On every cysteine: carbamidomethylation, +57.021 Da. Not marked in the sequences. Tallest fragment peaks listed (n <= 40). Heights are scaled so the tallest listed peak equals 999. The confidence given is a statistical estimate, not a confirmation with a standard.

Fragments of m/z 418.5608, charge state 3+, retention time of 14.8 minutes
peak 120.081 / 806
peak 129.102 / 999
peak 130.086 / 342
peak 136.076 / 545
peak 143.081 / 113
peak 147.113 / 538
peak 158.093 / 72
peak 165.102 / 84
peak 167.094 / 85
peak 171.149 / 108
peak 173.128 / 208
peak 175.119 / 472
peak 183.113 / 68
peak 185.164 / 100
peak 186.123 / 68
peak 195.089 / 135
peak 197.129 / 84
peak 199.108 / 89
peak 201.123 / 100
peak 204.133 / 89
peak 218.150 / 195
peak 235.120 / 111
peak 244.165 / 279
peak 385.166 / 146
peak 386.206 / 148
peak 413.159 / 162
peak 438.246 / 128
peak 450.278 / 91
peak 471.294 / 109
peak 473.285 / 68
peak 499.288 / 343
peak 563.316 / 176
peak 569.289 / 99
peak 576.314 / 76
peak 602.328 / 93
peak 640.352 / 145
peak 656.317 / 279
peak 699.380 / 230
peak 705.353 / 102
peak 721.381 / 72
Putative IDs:
* KGEALVSMGHPK | 99%
PTMs: none
Chemical formula: C54H92N16O16S
Error: +0.6 ppm
Share of listed intensity explained: 43%
Bonds covered: 8 of 11
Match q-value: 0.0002
Taxon: Gallus gallus
Observed mass: 1252.661 Da
Residues whose order the peaks leave open: K1-G2, E3-A4, G9-H10
Explained peaks:
peak 120.081 / 806 ?
peak 129.102 / 999 y1-H2O
peak 130.086 / 342 y1-NH3
peak 136.076 / 545 ?
peak 143.081 / 113 ?
peak 147.113 / 538 y1
peak 158.093 / 72 ?
peak 165.102 / 84 ?
peak 167.094 / 85 ?
peak 171.149 / 108 ?
peak 173.128 / 208 ?
peak 175.119 / 472 ?
peak 183.113 / 68 ?
peak 185.164 / 100 ?
peak 186.123 / 68 b2
peak 195.089 / 135 ?
peak 197.129 / 84 ?
peak 199.108 / 89 ?
peak 201.123 / 100 ?
peak 204.133 / 89 ?
peak 218.150 / 195 ?
peak 235.120 / 111 ?
peak 244.165 / 279 y2
peak 385.166 / 146 ?
peak 386.206 / 148 b4
peak 413.159 / 162 int SMGH
peak 438.246 / 128 y4
peak 450.278 / 91 ?
peak 471.294 / 109 a5
peak 473.285 / 68 ?
peak 499.288 / 343 b5
peak 563.316 / 176 ?
peak 569.289 / 99 y5
peak 576.314 / 76 ?
peak 602.328 / 93 ?
peak 640.352 / 145 ?
peak 656.317 / 279 y6
peak 699.380 / 230 ?
peak 705.353 / 102 ?
peak 721.381 / 72 ?

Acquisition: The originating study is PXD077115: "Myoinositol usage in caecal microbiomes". Material from Gallus gallus was analysed. Culture cell pellets washed in PBS, lysed in SDS buffer, SDS-PAGE with in-gel trypsin digestion, C18 stage-tip cleanup; label-free LC-MS/MS on Orbitrap; protein-SIP analysis with Sipros4. The sample: material: enrichment culture cell pellet from caecal digesta; treatment: 13C-labelled myo-inositol, 1 mM; dose: 1 mM; time: 8 hour incubation; medium: anaerobic minimal medium, 39 °C. The peptides result from digestion with trypsin. Acquired on Q Exactive HF with HCD.